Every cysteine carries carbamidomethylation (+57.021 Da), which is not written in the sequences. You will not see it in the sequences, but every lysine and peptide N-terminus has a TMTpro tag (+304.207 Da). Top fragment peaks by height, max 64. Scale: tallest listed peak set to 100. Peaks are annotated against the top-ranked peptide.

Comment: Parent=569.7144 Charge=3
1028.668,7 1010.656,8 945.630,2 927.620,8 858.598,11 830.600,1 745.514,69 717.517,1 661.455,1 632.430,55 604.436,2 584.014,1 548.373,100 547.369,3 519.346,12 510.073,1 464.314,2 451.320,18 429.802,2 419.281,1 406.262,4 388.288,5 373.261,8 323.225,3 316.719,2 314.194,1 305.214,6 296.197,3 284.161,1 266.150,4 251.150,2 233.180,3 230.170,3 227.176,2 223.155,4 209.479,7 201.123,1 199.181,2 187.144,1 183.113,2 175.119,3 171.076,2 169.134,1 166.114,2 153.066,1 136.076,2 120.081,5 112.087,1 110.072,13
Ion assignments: 183.11 -> int. LS-H2O | 199.18 -> int. LL-CO | 201.12 -> int. LS | 227.18 -> int. LL | 305.21 -> intact tag | 406.26 -> b1 | 451.32 -> y1 | 519.35 -> b2 | 548.37 -> y2 | 604.44 -> a3 | 632.43 -> b3 | 661.46 -> y3 | 717.52 -> a4 | 745.51 -> b4 | 830.60 -> a5 | 858.60 -> b5 | 927.62 -> b6-H2O | 945.63 -> b6 | 1028.67 -> b7-H2O
Candidates:
1) TLLLLSTIPK, 0.99
Elemental formula: C68[13C]14H145N13[15N]4O20
Matched intensity: 76%
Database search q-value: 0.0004
Protein's organism: Python bivittatus

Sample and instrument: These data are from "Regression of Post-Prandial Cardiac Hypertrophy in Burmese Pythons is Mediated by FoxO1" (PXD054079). Material from Python bivittatus was analysed. Experimental condition: material: heart ventricle tissue; mixed: pooled feeding timepoints (TMT multiplex). The enzyme used for digestion was trypsin. MS used: Q Exactive HF-X. Note that fragments of known charge are reported as if singly charged.